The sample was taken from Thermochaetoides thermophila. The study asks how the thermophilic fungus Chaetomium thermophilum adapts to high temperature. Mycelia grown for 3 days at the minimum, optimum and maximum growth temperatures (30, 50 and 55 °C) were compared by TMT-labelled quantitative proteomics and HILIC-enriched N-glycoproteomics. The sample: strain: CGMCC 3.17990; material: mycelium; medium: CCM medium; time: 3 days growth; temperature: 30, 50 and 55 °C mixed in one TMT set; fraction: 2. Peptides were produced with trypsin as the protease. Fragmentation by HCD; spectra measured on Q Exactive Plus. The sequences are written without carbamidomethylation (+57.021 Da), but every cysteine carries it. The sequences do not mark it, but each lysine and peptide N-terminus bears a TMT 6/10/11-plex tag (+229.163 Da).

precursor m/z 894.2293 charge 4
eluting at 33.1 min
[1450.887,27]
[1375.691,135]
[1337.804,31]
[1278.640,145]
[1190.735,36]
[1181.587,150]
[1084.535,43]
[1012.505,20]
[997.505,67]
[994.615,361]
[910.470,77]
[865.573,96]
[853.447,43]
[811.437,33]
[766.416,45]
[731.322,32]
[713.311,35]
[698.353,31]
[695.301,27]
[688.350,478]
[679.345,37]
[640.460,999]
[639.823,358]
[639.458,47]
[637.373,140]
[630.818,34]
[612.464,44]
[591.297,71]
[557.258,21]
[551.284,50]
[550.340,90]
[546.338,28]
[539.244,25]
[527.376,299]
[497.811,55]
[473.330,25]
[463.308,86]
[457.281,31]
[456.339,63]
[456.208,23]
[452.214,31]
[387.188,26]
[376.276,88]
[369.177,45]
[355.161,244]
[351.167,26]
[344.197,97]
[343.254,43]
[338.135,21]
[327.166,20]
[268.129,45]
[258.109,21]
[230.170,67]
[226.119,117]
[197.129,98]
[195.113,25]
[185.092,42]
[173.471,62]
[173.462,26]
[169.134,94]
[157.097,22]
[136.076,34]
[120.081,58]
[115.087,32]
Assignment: LIAIPQEPVFLPSTTSTSSPPPSSGSESSSK
How sure: almost certain, 99%
Modifications: only the fixed ones | Monoisotopic mass: 3572.8867 Da | Error: +0.4 ppm | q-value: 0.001 | From protein: ATPase-like protein (CTHT_0069260, G0SHA0) | Order not shown by the fragments: P5-Q6, P8-V9, P12-S19
Matched peaks:
- 120.08: immonium F
- 157.10: internal-PS-CO
- 169.13: internal-PV-CO
- 185.09: internal-PS
- 195.11: internal-PP
- 197.13: internal-PV
- 226.12: internal-PQ
- 230.17: whole tag
- 258.11: internal-QE
- 343.25: b1
- 344.20: internal-PVF
- 355.16: internal-PQE
- 369.18: internal-SSPP
- 376.28: y1
- 387.19: internal-PSTT
- 452.21: internal-PQEP
- 456.34: b2
- 457.28: internal-PVFL
- 463.31: y2
- 527.38: b3
- 550.34: y3
- 551.28: internal-PQEPV
- 591.30: y10^2+
- 612.46: a4
- 630.82: y11-H2O^2+
- 637.37: y4
- 639.82: y11^2+
- 640.46: b4
- 679.35: y12-H2O^2+
- 688.35: y12^2+
- 698.35: internal-PQEPVF
- 766.42: y5
- 853.45: y6
- 865.57: b6
- 910.47: y7
- 994.62: b7
- 997.51: y8
- 1084.54: y9
- 1181.59: y10
- 1190.74: b9
- 1278.64: y11
- 1337.80: b10
- 1375.69: y12
- 1450.89: b11